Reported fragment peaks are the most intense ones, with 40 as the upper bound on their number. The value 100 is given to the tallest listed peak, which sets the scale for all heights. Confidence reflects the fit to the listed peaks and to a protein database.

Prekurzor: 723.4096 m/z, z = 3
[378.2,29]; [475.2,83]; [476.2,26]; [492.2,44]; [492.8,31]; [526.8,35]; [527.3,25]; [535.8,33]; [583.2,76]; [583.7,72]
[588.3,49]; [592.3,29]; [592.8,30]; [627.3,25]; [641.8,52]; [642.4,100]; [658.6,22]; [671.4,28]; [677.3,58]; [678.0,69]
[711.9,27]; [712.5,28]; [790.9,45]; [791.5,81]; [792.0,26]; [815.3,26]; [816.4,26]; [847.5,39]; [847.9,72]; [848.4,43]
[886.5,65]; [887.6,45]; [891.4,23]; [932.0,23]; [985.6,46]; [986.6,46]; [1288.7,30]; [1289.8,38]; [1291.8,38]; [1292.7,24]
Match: [+304.2071]-NAHQVESLVANLISVNR (99%)
Modifications: a TMTpro tag on the N-terminus; Formula: C87[13C]7H159N27[15N]2O29; Mass error: +1.6 ppm; Source protein: NADPH-dependent F420 reductase (KY5_2261c, A0A291Q6D1); Taxon: Streptomyces formicae; Observed mass: 2167.207 Da; Residues the ladder does not order: N1-H3, V5-E6, N11-L12, V15-R17
Assigned peaks: b4(2+) at 378.2, y4 at 475.2, y4 13C at 476.2, b6(2+) at 492.2, b7(2+) at 535.8, y5 at 588.3, b8(2+) at 592.8, b3 at 627.3, b9(2+) at 641.8, b10(2+) at 677.3, b12(2+) at 790.9, y7 at 815.3, b13(2+) at 847.9, y8 at 886.5, y8 13C at 887.6, b14(2+) at 891.4, b15-NH3(2+) or b15-H2O(2+) at 932.0, y9 at 985.6

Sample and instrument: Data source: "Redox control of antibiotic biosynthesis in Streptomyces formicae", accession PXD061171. Material from Streptomyces formicae was analysed. Conditions of this sample: material: whole-cell biomass; medium: SFM agar; time: 5 days growth. Enzymatic digestion was performed using trypsin. Measured on Orbitrap Eclipse (CID). Fragments were measured at unit resolution, so match them within 0.5 m/z.